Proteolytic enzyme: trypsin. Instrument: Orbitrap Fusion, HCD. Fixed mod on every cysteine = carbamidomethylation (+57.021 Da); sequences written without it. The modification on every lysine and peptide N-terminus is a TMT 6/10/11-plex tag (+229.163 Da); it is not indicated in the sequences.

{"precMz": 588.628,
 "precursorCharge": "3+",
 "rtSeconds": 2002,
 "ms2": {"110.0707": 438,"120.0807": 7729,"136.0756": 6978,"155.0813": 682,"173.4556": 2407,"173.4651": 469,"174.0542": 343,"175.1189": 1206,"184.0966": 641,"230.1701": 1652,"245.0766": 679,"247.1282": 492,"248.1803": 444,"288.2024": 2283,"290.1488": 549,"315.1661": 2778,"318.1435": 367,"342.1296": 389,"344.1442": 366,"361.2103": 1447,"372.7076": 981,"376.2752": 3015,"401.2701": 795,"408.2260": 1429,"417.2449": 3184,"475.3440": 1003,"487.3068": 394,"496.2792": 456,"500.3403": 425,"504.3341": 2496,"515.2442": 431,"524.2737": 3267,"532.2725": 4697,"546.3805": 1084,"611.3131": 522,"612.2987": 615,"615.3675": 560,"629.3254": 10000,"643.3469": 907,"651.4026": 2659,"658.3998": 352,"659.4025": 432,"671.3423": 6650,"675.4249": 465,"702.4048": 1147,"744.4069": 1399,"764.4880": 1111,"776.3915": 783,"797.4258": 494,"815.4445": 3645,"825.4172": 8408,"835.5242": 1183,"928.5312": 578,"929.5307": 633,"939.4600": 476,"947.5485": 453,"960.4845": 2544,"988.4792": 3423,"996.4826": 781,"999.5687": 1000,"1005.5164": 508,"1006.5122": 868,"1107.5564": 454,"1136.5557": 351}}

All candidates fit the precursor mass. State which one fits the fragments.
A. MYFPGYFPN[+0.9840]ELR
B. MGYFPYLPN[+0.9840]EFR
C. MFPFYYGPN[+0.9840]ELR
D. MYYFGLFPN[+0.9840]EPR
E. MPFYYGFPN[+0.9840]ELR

Candidate A, MYFPGYFPN[+0.9840]ELR. The counts of b and y ions that match are 14 for A, 6 for B, 7 for C, 3 for D and 10 for E.

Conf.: confident
Peak assignments:
- y1+, 175.1189
- y2+, 288.2024
- y3+, 417.2449
- y4+, 532.2725
- y5+, 629.3254
- y5++, 315.1661
- y6+, 776.3915
- y7+, 939.4600
- y8+, 996.4826
- b1+, 361.2103
- b2+, 524.2737
- b3+, 671.3423
- b5+, 825.4172
- b6+, 988.4792
- y4-NH3+, 515.2442
- y5-H2O+, 611.3131
- y5-NH3+, 612.2987
- a2+, 496.2792
- a3+, 643.3469
- a5+, 797.4258
- a6+, 960.4845
- int PG, 155.0813
- int N[+0.9840]E, 245.0766
- int PGY, 318.1435
- int PN[+0.9840]E, 342.1296
- F immonium, 120.0807
- Y immonium, 136.0756
- whole tag, 230.1701